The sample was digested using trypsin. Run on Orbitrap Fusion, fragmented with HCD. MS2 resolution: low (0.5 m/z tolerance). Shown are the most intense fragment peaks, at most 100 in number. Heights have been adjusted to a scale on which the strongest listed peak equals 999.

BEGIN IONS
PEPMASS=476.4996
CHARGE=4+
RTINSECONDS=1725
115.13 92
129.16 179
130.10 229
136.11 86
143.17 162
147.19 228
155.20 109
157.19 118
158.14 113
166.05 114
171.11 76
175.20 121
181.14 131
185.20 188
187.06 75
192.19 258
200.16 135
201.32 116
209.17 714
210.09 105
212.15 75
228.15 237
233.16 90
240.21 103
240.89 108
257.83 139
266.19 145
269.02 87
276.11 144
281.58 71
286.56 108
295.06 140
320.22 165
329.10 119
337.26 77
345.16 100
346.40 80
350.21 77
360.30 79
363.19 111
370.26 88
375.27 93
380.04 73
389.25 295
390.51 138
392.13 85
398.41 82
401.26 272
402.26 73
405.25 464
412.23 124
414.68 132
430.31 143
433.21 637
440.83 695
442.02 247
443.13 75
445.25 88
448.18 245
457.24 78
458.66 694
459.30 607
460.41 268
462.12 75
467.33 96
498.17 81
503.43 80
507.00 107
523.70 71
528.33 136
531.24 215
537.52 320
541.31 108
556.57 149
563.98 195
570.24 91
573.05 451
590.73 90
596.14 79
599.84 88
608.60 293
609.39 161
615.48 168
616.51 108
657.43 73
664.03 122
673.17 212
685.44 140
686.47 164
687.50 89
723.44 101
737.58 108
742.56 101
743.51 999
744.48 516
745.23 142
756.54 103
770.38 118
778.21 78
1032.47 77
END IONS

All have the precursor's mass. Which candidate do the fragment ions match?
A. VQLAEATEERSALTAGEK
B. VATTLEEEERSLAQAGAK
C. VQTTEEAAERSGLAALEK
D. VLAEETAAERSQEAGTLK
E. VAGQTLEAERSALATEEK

VQTTEEAAERSGLAALEK, listed as C. Match counts for b and y ions: 10 for A, 7 for B, 15 for C, 6 for D and 13 for E.

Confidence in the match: 99%
Annotated peaks: y1-H2O at 129.16, y1 at 147.19, a2 at 200.16, b2 at 228.15, y2 at 276.11, b3 at 329.10, y3 at 389.25, b4-H2O at 412.23, b4 at 430.31, y5 at 531.24, y10 2+ at 537.52, b5-H2O at 541.31, y11 2+ at 573.05, y12 2+ at 608.60, y13 2+ at 673.17, y14 2+ at 737.58